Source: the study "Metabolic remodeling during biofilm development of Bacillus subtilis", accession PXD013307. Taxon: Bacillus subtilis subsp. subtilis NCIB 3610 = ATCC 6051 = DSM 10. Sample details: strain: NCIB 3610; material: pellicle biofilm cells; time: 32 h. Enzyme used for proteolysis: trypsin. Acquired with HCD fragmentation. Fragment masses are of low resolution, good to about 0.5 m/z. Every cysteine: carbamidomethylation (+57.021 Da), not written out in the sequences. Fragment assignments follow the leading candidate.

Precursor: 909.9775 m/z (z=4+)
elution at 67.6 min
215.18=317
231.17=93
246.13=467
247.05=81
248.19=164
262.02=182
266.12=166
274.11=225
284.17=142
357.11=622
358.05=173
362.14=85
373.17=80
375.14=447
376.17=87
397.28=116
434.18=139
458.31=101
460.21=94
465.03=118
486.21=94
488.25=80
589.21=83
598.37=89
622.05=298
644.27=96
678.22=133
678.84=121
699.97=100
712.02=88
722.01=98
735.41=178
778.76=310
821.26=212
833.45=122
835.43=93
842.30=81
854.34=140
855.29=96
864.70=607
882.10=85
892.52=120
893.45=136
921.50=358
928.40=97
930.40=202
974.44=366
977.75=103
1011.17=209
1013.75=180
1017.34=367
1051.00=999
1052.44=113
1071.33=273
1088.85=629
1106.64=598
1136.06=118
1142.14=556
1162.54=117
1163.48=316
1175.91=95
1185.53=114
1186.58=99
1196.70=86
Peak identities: 248.19 = y2; 434.18 = y3; 644.27 = y5; 928.40 = y7; 465.03 = y7 2+; 1185.53 = y10; 622.05 = y11 2+; 778.76 = y14 2+; 864.70 = y16 2+; 977.75 = y18 2+; 1162.54 = y22 2+; 854.34 = y24 3+; 930.40 = y26 3+; 1017.34 = y28 3+; 1051.00 = y29 3+; 215.18 = b2; 375.14 = b3; 488.25 = b4; 589.21 = b5; 231.17 = y2-NH3; 357.11 = b3-H2O; 358.05 = b3-H2O iso1; 376.17 = b3 iso1; 1186.58 = y10 iso1
Candidate peptides: {"LTCLTEMLDVHLADALIGDSLIGGAEQRPIWTK": "99%"}
Modifications: only the fixed ones | Chemical formula: C160H262N42O50S2 | Precursor error: +3.2 ppm | Matched intensity: 44% | Cleavages seen: 16 of 32 | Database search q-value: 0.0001 | Residues the ladder does not order: L1-T2, E6-M7, L8-D9, V10-H11, L12-A15, G18-D19, S20-I22, G24-E26, Q27-R28, P29-I30, T32-K33